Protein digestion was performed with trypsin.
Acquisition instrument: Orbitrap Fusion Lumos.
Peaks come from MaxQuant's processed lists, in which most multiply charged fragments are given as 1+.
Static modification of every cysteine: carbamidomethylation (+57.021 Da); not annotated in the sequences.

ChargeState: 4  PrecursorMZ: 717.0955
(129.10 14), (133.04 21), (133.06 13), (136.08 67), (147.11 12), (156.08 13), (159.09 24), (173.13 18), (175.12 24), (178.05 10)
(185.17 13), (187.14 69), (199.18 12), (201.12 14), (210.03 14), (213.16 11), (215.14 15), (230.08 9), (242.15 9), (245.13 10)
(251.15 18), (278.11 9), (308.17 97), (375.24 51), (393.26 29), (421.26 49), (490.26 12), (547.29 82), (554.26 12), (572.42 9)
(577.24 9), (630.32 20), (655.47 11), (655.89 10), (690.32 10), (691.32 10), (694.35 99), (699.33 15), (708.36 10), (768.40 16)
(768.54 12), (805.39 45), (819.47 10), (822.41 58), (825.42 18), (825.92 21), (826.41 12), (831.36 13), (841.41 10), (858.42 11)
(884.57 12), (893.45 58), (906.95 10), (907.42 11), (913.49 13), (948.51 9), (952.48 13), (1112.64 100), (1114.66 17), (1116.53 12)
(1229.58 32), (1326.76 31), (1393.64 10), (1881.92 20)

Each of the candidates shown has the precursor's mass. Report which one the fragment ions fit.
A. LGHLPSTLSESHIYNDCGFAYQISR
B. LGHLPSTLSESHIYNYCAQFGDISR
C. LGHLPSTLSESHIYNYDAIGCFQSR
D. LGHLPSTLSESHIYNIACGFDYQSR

Select B (LGHLPSTLSESHIYNYCAQFGDISR). Matching the b and y ions to the spectrum gives 8 for A, 14 for B, 8 for C and 7 for D.

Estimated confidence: confident, 99%
Peak labels: {"y1": 175.12, "y3": 375.24, "y4": 490.26, "y5": 547.29, "y6": 694.35, "y7": 822.41, "y8": 893.45, "b3": 308.17, "b4": 421.26, "b8": 819.47, "b12++": 630.32, "b14++": 768.40, "b15++": 825.42, "b16++": 906.95, "y2-NH3": 245.13, "y7-NH3": 805.39, "a4": 393.26, "internal LS-CO": 173.13, "internal TL-CO": 187.14, "internal LS": 201.12, "internal TL": 215.14, "internal HL": 251.15, "internal YN": 278.11, "C(cam) immonium": 133.04, "Y immonium": 136.08, "b15++ isotope": 825.92}